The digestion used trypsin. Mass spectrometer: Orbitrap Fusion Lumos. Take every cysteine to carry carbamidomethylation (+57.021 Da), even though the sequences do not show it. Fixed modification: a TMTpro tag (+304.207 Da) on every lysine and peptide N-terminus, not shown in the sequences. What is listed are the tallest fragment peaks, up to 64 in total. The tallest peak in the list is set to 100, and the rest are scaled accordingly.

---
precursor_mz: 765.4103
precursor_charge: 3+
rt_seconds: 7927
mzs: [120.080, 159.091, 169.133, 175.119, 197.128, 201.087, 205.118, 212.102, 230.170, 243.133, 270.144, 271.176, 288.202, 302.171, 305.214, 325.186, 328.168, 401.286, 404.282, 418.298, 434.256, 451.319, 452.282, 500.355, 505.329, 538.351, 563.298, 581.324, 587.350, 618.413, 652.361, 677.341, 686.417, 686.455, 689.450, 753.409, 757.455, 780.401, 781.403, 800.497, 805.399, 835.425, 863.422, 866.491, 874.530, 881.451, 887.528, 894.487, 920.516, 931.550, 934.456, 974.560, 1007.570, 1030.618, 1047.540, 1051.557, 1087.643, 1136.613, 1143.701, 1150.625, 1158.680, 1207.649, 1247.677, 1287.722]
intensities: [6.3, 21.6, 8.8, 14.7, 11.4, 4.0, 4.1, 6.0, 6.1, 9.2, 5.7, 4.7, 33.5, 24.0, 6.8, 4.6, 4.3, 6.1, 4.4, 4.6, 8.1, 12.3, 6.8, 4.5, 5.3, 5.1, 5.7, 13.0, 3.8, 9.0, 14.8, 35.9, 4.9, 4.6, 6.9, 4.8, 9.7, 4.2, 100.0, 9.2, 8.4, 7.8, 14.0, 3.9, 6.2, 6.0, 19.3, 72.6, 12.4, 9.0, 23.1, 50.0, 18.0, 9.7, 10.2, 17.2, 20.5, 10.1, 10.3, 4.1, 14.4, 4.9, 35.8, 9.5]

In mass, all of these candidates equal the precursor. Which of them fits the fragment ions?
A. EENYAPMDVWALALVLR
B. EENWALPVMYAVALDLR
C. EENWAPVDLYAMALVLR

The answer is B, EENWALPVMYAVALDLR. Per candidate, the matched b and y ions number 6 for A, 15 for B and 8 for C.

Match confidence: 99%
Assigned peaks: imm. W 159.09 | y1 175.12 | y2-NH3 271.18 | y2 288.20 | tag ion 305.21 | int(PVM) 328.17 | b1 434.26 | b2 563.30 | y5 587.35 | b3 677.34 | y6 686.42 | y7 757.46 | a4 835.43 | b4 863.42 | y8 920.52 | b5 934.46 | b6 1047.54 | y9 1051.56 | y10 1150.63 | y11 1247.68
Looks chimeric with: FEAEILEAISSNSVVIIR, charge 3, m/z 765.44; its peaks: y3 401.29 | y4 500.36 | b2 581.32 | b3 652.36 | y6 686.46 | b4 781.40 | y7 800.50 | y8 887.53 | b5 894.49 | y9 974.56 | b6 1007.57 | y10 1087.64 | b7 1136.61 | y11 1158.68 | b8 1207.65 | y12 1287.72